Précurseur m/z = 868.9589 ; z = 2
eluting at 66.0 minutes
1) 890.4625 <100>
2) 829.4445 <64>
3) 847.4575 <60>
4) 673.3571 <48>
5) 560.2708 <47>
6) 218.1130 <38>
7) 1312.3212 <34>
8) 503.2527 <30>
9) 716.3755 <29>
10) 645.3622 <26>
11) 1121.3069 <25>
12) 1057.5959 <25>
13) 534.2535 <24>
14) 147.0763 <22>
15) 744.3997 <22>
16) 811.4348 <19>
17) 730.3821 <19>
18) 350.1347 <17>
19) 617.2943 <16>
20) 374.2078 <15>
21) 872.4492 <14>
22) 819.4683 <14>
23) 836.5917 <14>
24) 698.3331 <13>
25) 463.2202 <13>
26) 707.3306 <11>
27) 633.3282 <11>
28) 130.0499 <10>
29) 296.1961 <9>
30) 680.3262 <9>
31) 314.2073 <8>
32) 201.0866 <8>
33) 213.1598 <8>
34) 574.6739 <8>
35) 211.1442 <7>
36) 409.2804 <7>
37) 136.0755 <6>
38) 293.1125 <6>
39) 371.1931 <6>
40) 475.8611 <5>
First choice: VLTLTDGFPLYEGLAQ, probability 0.90
PTMs: none
Elemental formula: C81H125N17O25
Intensity explained: 67%
Bonds covered: 6 of 15
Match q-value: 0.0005
Protein: Serine hydroxymethyltransferase (glyA, A0AAI8ZK24)
Organism: Clavibacter nebraskensis
Measured neutral mass: 1735.903 Da
Order taken from the database: V1-L2, L4-F8, P9-L10, Y11-L14
Annotated peaks:
* 147.0763 = y1
* 218.1130 = y2
* 680.3262 = y6
* 890.4625 = y8
* 213.1598 = b2
* 314.2073 = b3
* 847.4575 = b8
* 1057.5959 = b10
* 130.0499 = y1-17
* 201.0866 = y2-17
* 371.1931 = y4-17
* 872.4492 = y8-18
* 296.1961 = b3-18
* 409.2804 = b4-18
* 829.4445 = b8-18
* 211.1442 = internal PL
* 293.1125 = internal YE
* 350.1347 = internal YEG
* 374.2078 = internal PLY
* 463.2202 = internal LYEG
* 503.2527 = internal PLYE
* 560.2708 = internal PLYEG
* 673.3571 = internal PLYEGL
* 136.0755 = imm. Y

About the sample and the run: The material is from Clavibacter nebraskensis NCPPB 2581. Proteins were proteolysed with trypsin. Measured on Q Exactive.